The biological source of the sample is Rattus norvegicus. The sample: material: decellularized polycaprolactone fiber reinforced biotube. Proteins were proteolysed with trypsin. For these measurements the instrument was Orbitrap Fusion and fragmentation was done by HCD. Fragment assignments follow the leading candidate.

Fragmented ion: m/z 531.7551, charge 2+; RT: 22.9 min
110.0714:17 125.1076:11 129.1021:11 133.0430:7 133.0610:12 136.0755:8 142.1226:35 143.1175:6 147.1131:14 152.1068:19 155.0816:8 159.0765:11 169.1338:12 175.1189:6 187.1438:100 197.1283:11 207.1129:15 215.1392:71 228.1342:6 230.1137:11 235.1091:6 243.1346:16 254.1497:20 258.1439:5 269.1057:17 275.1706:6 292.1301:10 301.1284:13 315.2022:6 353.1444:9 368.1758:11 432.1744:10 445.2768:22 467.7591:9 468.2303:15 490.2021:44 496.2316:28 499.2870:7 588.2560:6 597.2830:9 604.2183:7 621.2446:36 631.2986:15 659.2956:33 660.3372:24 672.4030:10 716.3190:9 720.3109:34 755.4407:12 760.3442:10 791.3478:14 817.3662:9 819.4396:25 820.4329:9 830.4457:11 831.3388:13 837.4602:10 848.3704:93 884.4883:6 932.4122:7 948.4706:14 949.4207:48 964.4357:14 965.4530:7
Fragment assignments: 110.0714 [immonium H], 133.0610 [y(1)], 136.0755 [immonium Y], 159.0765 [internal-TG], 187.1438 [a(2)], 197.1283 [b(2)-H2O], 215.1392 [b(2)], 228.1342 [internal-GAV], 230.1137 [internal-TGA], 254.1497 [b(3)-H2O], 269.1057 [internal-MH], 301.1284 [internal-HY], 353.1444 [y(3)], 368.1758 [internal-VMH], 490.2021 [y(4)], 604.2183 [y(5)-NH3], 621.2446 [y(5)], 720.3109 [y(6)], 791.3478 [y(7)], 831.3388 [y(8)-NH3], 848.3704 [y(8)], 949.4207 [y(9)]
Call: LTGAVMHYGN
Certainty: secure, 99%
Lower-ranked matches: nothing close
PTMs: none | Elemental formula: C46H71N13O14S | Cleavages seen: 8 of 9 | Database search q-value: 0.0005